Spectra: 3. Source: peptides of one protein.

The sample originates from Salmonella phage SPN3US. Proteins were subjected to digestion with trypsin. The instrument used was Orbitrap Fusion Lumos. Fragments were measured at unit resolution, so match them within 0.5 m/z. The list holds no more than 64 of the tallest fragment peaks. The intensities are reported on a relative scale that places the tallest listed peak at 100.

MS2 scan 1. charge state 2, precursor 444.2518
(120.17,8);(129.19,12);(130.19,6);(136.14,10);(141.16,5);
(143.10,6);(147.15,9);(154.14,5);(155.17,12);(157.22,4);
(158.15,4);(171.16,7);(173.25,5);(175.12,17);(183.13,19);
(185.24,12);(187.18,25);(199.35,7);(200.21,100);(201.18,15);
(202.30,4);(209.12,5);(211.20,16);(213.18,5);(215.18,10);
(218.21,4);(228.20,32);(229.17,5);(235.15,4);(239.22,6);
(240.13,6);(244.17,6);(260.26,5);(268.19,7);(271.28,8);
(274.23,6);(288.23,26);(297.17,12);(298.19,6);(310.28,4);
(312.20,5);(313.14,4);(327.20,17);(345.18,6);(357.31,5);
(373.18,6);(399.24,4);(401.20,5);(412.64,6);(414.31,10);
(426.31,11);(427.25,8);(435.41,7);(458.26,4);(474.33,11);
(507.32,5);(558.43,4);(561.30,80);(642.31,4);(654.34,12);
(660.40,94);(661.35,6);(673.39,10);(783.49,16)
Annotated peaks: y1 175.12, y2 288.23, y4 474.33, y5 561.30, y6 660.40, b2 228.20, b3 327.20, b4 414.31, y1-H2O 157.22, y2-NH3 271.28, y3-H2O 399.24, y6-H2O 642.31, b2-NH3 211.20, b3-NH3 310.28, a2 200.21, y6 isotope 661.35
Likeliest peptide: NLVSGEIR
Est. probability: 99%

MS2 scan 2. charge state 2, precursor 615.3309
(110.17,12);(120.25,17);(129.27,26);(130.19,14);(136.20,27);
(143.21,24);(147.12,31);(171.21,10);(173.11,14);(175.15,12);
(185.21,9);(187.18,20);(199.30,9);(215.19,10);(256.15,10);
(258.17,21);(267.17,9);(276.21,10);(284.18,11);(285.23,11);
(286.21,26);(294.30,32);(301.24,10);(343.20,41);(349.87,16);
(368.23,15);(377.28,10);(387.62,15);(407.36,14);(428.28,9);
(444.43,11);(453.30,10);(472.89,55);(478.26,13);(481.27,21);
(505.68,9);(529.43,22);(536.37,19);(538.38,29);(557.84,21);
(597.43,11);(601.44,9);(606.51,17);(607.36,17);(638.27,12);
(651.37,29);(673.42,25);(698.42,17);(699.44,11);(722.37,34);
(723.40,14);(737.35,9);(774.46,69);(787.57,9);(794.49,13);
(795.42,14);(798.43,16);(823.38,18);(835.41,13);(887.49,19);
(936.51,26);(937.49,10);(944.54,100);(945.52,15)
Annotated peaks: y1 147.12, y2 294.30, y3 407.36, y4 536.37, y5 673.42, y6 774.46, y7 887.49, y7++ 444.43, y8 944.54, y8++ 472.89, y10++ 557.84, b2 173.11, b3 286.21, b4 343.20, b8 823.38, b9 936.51, y2-H2O 276.21, a3 258.17, y9++ or a6 529.43, parent-H2O++ 606.51, imm H 110.17, imm F 120.25, b9 isotope 937.49, y8 isotope 945.52
Likeliest peptide: DGIGITHEIFK
Est. probability: 99%

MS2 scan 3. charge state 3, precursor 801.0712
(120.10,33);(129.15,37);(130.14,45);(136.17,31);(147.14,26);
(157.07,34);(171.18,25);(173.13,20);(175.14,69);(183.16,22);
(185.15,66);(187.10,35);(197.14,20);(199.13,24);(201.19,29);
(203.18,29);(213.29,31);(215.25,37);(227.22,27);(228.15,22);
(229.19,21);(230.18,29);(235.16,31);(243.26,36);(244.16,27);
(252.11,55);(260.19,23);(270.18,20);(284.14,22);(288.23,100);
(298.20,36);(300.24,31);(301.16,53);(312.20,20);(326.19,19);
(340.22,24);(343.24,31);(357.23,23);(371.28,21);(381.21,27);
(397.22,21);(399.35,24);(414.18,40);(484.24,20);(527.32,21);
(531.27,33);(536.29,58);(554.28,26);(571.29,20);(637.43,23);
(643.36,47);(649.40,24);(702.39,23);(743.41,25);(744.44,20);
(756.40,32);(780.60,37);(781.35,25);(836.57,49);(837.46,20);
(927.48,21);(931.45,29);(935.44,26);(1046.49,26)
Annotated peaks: y1 175.14, y2 288.23, y4 531.27, y6 743.41, y8 931.45, y9 1046.49, y12++ 702.39, y14++ 780.60, b2 203.18, y1-H2O 157.07, y2-H2O 270.18, b2-H2O 185.15, b3-H2O 298.20, b5-H2O 527.32
Likeliest peptide: TTLNDAIIGVELDDMGPDKDLR
Est. probability: 99%

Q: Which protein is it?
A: Putative virion structural protein 2 (SPN3US_0048, G5DEE1).

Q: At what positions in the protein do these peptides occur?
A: NLVSGEIR (291-298), DGIGITHEIFK (676-686), TTLNDAIIGVELDDMGPDKDLR (922-943).

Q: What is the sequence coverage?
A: Covered residues: 41/986 (4%).